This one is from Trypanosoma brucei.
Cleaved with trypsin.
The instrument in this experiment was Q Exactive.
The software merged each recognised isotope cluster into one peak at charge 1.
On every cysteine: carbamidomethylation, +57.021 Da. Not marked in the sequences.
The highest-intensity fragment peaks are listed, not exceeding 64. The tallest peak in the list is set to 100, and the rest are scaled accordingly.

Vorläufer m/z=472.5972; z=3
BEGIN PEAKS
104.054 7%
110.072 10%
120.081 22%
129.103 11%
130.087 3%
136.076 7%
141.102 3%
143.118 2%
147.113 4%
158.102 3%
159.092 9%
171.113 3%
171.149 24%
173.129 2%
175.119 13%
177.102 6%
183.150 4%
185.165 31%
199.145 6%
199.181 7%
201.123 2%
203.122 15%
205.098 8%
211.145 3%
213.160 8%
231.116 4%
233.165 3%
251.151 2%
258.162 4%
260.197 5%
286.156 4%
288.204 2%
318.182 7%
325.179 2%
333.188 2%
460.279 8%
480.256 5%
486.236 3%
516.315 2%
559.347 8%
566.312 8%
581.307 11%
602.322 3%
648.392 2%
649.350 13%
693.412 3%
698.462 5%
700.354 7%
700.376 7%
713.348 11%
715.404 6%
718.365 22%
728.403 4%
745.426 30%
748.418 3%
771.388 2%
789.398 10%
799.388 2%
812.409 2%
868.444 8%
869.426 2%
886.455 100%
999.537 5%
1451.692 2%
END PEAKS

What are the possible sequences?
VLGFIPAHTFSAR - 99%

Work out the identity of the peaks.
y(1) +R (175.119) | y(3) +SA (333.188) | y(4) +F (480.256) | y(5) +T (581.307) | y(6) +H (718.365) | y(7) +A (789.398) | y(8) +P (886.455) | y(9) +I (999.537) | y(11)++ +GF (602.322) | b(2) +VL (213.160) | y(6)-H2O (700.354) | y(7)-H2O (771.388) | y(8)-H2O (868.444) | y(8)-NH3 (869.426) | a(2) (185.165) | LG-CO internal (143.118) | LG internal (171.113) | GF-CO internal (177.102) | IP-CO internal (183.150) | GF internal (205.098) | IP internal (211.145) | LGF internal (318.182) | immonium H (110.072) | immonium F (120.081)

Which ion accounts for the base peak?
m/z 886.455 is labelled y(8), which refers to the last 8 residues (PAHTFSAR), charge 1+.

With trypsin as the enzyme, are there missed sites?
No missed sites.